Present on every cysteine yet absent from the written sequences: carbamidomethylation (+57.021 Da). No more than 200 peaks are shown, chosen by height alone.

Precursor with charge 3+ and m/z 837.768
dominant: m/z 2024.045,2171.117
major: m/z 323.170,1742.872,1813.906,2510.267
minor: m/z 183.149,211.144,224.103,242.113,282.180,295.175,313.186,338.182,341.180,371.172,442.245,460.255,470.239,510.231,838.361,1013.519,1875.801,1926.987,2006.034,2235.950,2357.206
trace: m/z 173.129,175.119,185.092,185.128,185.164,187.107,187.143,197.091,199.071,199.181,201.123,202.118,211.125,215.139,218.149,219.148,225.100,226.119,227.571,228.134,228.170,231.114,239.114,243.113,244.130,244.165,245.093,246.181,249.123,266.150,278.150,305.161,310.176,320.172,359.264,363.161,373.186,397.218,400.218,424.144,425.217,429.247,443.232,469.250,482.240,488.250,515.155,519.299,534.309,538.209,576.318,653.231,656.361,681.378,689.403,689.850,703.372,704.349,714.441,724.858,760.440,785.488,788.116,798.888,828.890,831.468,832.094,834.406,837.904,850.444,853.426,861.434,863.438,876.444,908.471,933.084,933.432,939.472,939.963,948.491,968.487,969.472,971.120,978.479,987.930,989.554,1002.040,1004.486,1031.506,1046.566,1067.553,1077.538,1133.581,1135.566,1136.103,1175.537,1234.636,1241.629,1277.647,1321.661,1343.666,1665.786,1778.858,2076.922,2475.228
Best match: no reliable match
Observed mass: 2510.282 Da

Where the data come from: The sample material stems from Homo sapiens. Label-free proteomics of cerebrospinal fluid from children with bacterial meningitis, viral meningitis and non-infected hospital controls. The aim is to find proteins that distinguish bacterial meningitis from the other groups as diagnostic biomarkers. Sample details: material: cerebrospinal fluid. Proteolysis was carried out with trypsin. The experiment used Q Exactive as its mass spectrometer. The peak lists were processed by MaxQuant, which moves fragments of known charge to their 1+ m/z.